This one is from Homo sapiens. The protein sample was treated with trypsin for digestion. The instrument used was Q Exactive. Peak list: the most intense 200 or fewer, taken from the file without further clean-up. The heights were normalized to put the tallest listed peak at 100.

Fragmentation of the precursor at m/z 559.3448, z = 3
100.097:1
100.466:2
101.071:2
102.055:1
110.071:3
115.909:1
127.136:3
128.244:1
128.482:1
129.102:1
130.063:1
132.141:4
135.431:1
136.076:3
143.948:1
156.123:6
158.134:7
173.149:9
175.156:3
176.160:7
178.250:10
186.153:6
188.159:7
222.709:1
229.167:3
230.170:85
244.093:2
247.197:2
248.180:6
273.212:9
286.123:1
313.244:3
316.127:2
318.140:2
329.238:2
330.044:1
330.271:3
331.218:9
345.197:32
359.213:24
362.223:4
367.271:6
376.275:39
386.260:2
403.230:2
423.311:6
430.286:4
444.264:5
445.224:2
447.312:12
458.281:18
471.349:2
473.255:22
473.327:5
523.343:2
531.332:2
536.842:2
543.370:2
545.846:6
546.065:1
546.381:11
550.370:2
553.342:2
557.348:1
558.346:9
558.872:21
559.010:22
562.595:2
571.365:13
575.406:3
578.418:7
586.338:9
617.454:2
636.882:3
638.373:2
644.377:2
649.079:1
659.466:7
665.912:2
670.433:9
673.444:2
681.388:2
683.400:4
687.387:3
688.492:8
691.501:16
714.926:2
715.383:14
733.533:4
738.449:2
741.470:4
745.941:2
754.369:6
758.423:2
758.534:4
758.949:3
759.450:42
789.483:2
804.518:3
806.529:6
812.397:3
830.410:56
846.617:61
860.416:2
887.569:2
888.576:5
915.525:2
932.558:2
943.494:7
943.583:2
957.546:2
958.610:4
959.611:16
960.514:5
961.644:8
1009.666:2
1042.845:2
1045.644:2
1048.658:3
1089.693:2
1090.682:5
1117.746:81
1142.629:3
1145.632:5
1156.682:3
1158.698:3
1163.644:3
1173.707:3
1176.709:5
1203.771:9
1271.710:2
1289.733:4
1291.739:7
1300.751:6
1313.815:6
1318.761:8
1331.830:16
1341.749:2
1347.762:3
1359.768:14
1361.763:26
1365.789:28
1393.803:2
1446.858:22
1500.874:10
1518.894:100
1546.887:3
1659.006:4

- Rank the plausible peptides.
  - [TMT6plex]-DQLEDLK[TMT6plex]K[TMT6plex]	very high

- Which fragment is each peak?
  376.275 → y1
733.533 → y2
367.271 → y2(2+)
846.617 → y3
961.644 → y4
1090.682 → y5
545.846 → y5(2+)
1203.771 → y6
1331.830 → y7
345.197 → b1
473.255 → b2
586.338 → b3
715.383 → b4
830.410 → b5
943.494 → b6
1300.751 → b7
536.842 → y5-18(2+)
1313.815 → y7-18
812.397 → b5-18
687.387 → a4
553.342 → precursor-18(3+)
101.071 → Imm-Q
102.055 → Imm-E
230.170 → whole tag
127.136 → reporter

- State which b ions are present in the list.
  b1, b2, b3, b4, b5, b6 and b7.

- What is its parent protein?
  Rho-associated protein kinase 1 (ROCK1, Q13464), residues 521 to 528; it is shared, with other genes numbering 1.